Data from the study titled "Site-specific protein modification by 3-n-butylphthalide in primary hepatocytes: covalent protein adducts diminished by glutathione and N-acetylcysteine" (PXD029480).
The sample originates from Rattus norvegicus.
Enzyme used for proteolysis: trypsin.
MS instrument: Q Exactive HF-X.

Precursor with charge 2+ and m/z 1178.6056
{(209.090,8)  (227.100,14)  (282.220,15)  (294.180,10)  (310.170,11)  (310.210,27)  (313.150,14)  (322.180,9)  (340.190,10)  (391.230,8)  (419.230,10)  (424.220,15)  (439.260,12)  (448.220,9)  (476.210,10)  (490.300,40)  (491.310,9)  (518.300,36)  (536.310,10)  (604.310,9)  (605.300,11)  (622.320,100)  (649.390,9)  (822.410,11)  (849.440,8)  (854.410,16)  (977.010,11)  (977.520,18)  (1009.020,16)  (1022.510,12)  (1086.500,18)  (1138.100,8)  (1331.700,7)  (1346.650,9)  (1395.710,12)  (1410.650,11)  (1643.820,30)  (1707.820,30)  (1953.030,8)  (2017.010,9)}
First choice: EPIPVLPTVHYNM(+15.99)GGIPTNYK
Probability correct: 90%
Lower-ranked matches: -
PTMs: oxidation on M13; Precursor mass error: +1.4 ppm; Intensity explained: 73%; Bonds covered: 9 of 20; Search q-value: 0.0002; Organism: Rattus norvegicus; Order taken from the database: E1-P2, P4-V5, P7-V9, H10-M13, G14-I16, P17-T18, Y20-K21
Marked peaks: 209.090 (b2-H2O); 227.100 (b2); 310.170 (y2); 310.210 (internal IPV); 313.150 (internal PTN); 322.180 (b3-H2O); 340.190 (b3); 419.230 (b4-H2O); 424.220 (y3); 518.300 (b5-H2O); 536.310 (b5); 604.310 (y5-H2O); 605.300 (y5-NH3); 622.320 (y5); 649.390 (b6); 822.410 (y15-CH4SO 2+); 849.440 (y8); 854.410 (y15 2+); 977.010 (y18-CH4SO 2+); 977.520 (y18-CH4SO 2+ isotope); 1009.020 (y18 2+); 1346.650 (y12-CH4SO); 1410.650 (y12); 1643.820 (y15-CH4SO); 1707.820 (y15); 1953.030 (y18-CH4SO); 2017.010 (y18)